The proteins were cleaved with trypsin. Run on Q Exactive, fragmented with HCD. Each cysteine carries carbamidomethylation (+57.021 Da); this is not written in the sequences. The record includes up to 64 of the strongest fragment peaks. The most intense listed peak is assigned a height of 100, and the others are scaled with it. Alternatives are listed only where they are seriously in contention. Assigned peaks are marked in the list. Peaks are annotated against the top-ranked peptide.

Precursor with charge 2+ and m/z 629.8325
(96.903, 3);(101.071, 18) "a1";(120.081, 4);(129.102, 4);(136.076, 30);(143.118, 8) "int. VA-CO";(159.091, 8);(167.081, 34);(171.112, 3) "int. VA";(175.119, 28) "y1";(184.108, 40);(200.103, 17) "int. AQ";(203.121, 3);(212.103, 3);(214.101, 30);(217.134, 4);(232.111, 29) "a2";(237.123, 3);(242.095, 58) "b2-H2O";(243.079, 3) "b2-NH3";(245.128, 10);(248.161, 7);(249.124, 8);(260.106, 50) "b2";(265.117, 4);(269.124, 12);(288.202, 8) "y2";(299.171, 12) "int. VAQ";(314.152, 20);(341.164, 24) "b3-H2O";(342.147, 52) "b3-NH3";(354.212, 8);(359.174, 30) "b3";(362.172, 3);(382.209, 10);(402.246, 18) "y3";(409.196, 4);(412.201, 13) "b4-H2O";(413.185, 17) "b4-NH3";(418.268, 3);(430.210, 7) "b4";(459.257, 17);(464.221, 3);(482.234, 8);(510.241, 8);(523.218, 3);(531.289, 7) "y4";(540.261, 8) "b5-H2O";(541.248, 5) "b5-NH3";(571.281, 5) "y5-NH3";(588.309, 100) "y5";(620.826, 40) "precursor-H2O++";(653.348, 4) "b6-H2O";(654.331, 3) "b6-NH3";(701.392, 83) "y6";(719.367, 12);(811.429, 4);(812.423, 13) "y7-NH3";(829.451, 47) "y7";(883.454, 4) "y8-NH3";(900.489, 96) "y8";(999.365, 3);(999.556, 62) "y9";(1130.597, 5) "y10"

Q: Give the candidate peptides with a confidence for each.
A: QMVAQLGENIR (near certain, 99%)

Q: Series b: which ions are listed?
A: b2, b3 and b4.

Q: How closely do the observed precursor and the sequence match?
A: The calculated m/z is 629.8323, so the error is +0.4 ppm.

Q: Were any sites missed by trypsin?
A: No, none.

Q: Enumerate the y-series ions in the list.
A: y1, y2, y3, y4, y5, y6, y7, y8, y9 and y10.